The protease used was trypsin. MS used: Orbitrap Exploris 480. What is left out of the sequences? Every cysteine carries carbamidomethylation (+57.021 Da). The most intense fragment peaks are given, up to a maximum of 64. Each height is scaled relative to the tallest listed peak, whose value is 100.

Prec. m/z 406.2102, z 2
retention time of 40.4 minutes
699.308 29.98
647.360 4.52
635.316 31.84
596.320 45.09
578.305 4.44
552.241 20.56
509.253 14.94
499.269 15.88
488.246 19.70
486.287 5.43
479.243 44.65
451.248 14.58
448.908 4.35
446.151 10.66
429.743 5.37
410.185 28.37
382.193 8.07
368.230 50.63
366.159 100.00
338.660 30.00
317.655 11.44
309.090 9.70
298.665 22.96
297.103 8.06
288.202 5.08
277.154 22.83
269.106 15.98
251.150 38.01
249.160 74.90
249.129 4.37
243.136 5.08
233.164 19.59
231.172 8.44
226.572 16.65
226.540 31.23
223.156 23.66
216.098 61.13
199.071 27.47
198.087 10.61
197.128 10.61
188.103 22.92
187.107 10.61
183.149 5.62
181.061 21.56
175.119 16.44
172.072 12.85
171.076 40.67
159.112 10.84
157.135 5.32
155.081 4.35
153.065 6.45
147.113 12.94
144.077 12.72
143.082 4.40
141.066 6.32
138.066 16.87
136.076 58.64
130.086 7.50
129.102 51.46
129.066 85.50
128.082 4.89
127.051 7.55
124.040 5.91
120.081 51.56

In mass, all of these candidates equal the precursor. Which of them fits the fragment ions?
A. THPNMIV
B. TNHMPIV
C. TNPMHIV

C, which is TNPMHIV. Ion matches (b and y): 1 for A, 4 for B and 6 for C.

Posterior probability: 0.90
Identified fragments:
a2 188.103
b2-H2O 198.087
b2-NH3 199.071
b2 216.098
y2 231.172
y5++ 298.665
int(PMH) 366.159
y3 368.230
int(MHI) 382.193
int(PMHI) 479.243
y4 499.269
y5 596.320